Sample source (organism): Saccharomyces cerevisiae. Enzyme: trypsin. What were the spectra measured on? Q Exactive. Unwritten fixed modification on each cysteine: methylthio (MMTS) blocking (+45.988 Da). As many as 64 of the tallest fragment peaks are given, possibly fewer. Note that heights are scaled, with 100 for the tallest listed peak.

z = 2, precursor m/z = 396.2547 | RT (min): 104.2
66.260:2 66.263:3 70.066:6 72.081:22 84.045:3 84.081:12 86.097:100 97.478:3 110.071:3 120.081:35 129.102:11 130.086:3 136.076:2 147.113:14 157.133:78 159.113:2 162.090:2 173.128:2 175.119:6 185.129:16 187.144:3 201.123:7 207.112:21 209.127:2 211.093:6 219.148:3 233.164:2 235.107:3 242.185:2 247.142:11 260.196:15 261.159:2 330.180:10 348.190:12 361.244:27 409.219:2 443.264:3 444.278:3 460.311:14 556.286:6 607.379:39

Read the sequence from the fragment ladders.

The neutral mass calculated from the precursor m/z 396.2547 and charge 2+ is 790.495 Da.

y ions read from the C-terminal end; the starting point is water plus a proton (19.018):
y1 147.113: +128.095 = K
y2 260.196: +113.083 = L/I
y3 361.244: +101.048 = T
y4 460.311: +99.067 = V
y5 607.379: +147.068 = F
Remaining mass between the last y ion and MH+: 184.12 = a gap that fits A + L/I (order open)

Combined: <184.12>FVTLK. These steps give only the mass of each gap. L stands for leucine or isoleucine, which have the same mass.

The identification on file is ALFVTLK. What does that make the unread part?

AL weighs 184.121, for the gap of 184.12.
Whole peptide: calculated 790.495 Da, measured 790.495.

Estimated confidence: 99%
Peak assignments:
* 86.10 = imm. L/I
* 157.13 = a2
* 607.38 = y5
* 120.08 = imm. F
* 361.24 = y3
* 72.08 = imm. V
* 185.13 = b2
* 260.20 = y2
* 147.11 = y1
* 460.31 = y4
* 348.19 = FVT internal
* 84.08 = imm. K-17
* 247.14 = FV internal
* 129.10 = y1-18
* 330.18 = FVT-18 internal
* 201.12 = VT internal
* 219.15 = FV-28 internal
* 130.09 = y1-17
* 233.16 = LF-28 internal
* 261.16 = LF internal
* 242.19 = y2-18
* 173.13 = VT-28 internal